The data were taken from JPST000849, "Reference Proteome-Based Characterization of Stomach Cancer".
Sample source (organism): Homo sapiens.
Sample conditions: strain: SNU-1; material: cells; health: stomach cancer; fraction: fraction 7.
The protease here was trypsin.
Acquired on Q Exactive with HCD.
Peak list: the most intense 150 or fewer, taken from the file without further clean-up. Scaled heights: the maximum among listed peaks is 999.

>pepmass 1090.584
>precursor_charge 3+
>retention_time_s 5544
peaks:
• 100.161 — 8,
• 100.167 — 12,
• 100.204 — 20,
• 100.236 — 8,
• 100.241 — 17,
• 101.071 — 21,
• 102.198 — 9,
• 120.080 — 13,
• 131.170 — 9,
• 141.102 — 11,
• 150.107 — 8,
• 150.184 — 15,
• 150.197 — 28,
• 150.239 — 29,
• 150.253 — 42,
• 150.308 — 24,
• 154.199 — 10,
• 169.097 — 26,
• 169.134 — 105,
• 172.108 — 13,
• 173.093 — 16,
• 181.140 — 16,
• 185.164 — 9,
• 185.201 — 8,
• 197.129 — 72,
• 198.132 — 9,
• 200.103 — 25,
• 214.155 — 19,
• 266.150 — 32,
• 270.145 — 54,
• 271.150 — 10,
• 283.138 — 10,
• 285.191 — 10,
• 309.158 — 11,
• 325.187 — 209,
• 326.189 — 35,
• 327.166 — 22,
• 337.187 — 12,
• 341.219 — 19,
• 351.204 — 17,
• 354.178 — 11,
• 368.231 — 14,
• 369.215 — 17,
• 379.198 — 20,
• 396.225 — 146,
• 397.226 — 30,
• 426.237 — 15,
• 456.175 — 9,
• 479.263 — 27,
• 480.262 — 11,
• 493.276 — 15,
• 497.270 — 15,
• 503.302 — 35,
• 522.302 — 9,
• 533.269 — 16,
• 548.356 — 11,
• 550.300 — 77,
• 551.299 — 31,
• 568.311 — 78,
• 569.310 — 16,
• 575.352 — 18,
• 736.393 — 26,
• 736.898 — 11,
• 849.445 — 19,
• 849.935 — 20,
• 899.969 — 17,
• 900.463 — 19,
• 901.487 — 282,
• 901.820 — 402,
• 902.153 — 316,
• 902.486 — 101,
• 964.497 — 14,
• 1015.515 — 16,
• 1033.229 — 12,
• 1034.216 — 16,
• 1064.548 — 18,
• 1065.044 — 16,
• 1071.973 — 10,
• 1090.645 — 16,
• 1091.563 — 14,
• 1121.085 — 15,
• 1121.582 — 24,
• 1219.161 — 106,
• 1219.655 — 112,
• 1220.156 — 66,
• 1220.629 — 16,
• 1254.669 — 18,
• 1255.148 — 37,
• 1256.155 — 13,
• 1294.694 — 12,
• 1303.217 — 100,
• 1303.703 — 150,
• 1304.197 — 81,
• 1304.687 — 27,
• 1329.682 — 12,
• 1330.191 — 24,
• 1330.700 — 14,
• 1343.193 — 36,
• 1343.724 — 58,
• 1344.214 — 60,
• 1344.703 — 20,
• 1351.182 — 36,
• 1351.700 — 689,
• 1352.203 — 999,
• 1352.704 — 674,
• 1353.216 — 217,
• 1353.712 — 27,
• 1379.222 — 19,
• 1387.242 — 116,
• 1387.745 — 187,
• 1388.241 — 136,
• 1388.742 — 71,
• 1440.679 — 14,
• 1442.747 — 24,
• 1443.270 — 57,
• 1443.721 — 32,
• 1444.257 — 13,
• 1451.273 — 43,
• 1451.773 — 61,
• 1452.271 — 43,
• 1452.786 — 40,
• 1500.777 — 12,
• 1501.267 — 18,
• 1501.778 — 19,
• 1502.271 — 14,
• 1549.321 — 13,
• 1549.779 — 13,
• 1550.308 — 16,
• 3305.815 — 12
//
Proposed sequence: TAPVQAPPAPVIVTETPEPAMTSGVYR(+6.02)PPGAR(+6.02)
Posterior probability: 0.99
Mods: a heavy SILAC label on R27 and a heavy SILAC label on R32
Elemental formula: C133[13C]12H233N39O44S
Calculated monoisotopic mass: 3268.7317 Da
Share of listed intensity explained: 68%
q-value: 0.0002
From protein: Protein CDV3 homolog (CDV3, Q9UKY7)
Position in protein: 144-175
Taxon: Homo sapiens
Assignments: 181.140 = y_1, 503.302 = y_5, 736.393 = y_14(2+), 849.445 = y_16(2+), 899.969 = y_17(2+), 964.497 = y_18(2+), 1064.548 = y_20(2+), 1121.085 = y_21(2+), 1219.161 = y_23(2+), 1254.669 = y_24(2+), 1303.217 = y_25(2+), 1351.700 = y_26(2+), 1387.242 = y_27(2+), 1451.273 = y_28(2+), 1500.777 = y_29(2+), 1549.321 = y_30(2+), 1033.229 = y_30(3+), 173.093 = b_2, 270.145 = b_3, 369.215 = b_4, 497.270 = b_5, 568.311 = b_6, 1294.694 = y_25-NH3(2+), 1343.193 = y_26-NH3(2+), 1442.747 = y_28-NH3(2+), 351.204 = b_4-H2O, 479.263 = b_5-H2O, 550.300 = b_6-H2O, 341.219 = a_4, 141.102 = int(AP-CO), 169.097 = int(AP), 169.134 = int(PV-CO), 172.108 = int(QA-CO), 197.129 = int(PV), 200.103 = int(QA), 266.150 = int(APP), 325.187 = int(PVQ), 337.187 = int(APPA), 396.225 = int(APVQ), 493.276 = int(PVQAP), 575.352 = int(PPAPVI), 101.071 = Imm-Q, 198.132 = int(PV) isotope, 271.150 = b_3 isotope, 326.189 = int(PVQ) isotope, 397.226 = int(APVQ) isotope, 480.262 = b_5-H2O isotope, 551.299 = b_6-H2O isotope, 569.310 = b_6 isotope, 736.898 = y_14(2+) isotope, 900.463 = y_17(2+) isotope, 1065.044 = y_20(2+) isotope, 1121.582 = y_21(2+) isotope, 1219.655 = y_23(2+) isotope, 1220.156 = y_23(2+) 2nd isotope, 1352.203 = y_26(2+) isotope, 1352.704 = y_26(2+) 2nd isotope, 1353.216 = y_26(2+) 3rd isotope, 1387.745 = y_27(2+) isotope, 1388.241 = y_27(2+) 2nd isotope, 1388.742 = y_27(2+) 3rd isotope, 1451.773 = y_28(2+) isotope, 1452.271 = y_28(2+) 2nd isotope, 1501.267 = y_29(2+) isotope, 1501.778 = y_29(2+) 2nd isotope, 1502.271 = y_29(2+) 3rd isotope